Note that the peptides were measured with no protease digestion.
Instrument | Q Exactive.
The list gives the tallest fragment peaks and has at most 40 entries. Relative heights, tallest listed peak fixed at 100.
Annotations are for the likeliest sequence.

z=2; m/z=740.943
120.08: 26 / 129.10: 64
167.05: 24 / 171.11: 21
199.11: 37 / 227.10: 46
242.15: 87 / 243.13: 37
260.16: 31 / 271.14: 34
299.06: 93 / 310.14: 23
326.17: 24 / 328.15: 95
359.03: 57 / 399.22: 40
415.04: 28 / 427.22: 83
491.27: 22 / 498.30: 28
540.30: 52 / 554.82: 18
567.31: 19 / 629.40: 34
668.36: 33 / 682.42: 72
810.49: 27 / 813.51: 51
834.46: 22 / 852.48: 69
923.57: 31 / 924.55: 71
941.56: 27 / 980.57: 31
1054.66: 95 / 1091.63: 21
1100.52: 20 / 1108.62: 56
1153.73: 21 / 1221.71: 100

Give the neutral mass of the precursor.
1479.871 Da [(m/z − 1.00728) × 2].

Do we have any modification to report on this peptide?
None to report.

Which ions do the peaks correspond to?
260.16 -> y2, 629.40 -> y5, 813.51 -> y7, 941.56 -> y8, 1054.66 -> y9, 1153.73 -> y10, 199.11 -> b2, 328.15 -> b3, 427.22 -> b4, 540.30 -> b5, 668.36 -> b6, 852.48 -> b8, 980.57 -> b9, 1108.62 -> b10, 554.82 -> b10²⁺, 1221.71 -> b11, 242.15 -> y2-H2O, 243.13 -> y2-NH3, 924.55 -> y8-NH3, 310.14 -> b3-H2O, 834.46 -> b8-H2O, 171.11 -> a2, 399.22 -> a4, 227.10 -> PE internal, 326.17 -> PEV internal, 498.30 -> KQLQ internal, 567.31 -> PEVLQ internal

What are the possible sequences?
TPEVLQALKQLQL (0.98)

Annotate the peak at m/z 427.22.
m/z 427.22 is labelled b4, which refers to the first 4 residues (TPEV), charge 1+.

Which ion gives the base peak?
The ion b11 gives the peak at m/z 1221.71; it corresponds to the first 11 residues (TPEVLQALKQL), charge 1+.

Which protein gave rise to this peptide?
Arylsulfatase A (ARSA, P15289), residues 449 to 461.

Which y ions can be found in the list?
y2, y5, y7, y8, y9 and y10.